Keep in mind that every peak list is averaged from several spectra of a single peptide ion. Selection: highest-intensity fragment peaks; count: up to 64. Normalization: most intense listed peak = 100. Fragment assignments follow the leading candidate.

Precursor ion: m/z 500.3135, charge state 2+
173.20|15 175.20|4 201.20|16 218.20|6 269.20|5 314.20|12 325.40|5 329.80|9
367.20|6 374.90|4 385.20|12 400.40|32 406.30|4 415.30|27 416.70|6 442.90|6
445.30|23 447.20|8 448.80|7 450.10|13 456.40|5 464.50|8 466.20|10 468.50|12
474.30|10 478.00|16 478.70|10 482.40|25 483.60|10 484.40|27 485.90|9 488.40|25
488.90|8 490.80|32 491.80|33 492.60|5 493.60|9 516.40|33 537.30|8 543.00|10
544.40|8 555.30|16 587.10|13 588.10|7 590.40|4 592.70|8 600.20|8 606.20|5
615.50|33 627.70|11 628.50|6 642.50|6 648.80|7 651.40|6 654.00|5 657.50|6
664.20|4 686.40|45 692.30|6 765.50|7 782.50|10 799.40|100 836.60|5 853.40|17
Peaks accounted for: [(218.20, "y2"), (445.30, "y4"), (516.40, "y5"), (615.50, "y6"), (686.40, "y7"), (799.40, "y8"), (400.40, "y8^2+"), (201.20, "b2"), (314.20, "b3"), (385.20, "b4"), (484.40, "b5"), (555.30, "b6"), (782.50, "b8"), (853.40, "b9"), (367.20, "b4-18"), (466.20, "b5-18"), (537.30, "b6-18"), (651.40, "b7-18"), (765.50, "b8-17"), (836.60, "b9-17"), (173.20, "a2")]
Interpretation: SIIAVANLAK
Estimated confidence: 99%
Runners-up: nothing close
Taxon: Schizosaccharomyces pombe; Residues whose order the peaks leave open: S1-I2, N7-L8

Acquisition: The sample material stems from Schizosaccharomyces pombe. Fragmentation by CID. MS2 resolution: low (0.5 m/z tolerance).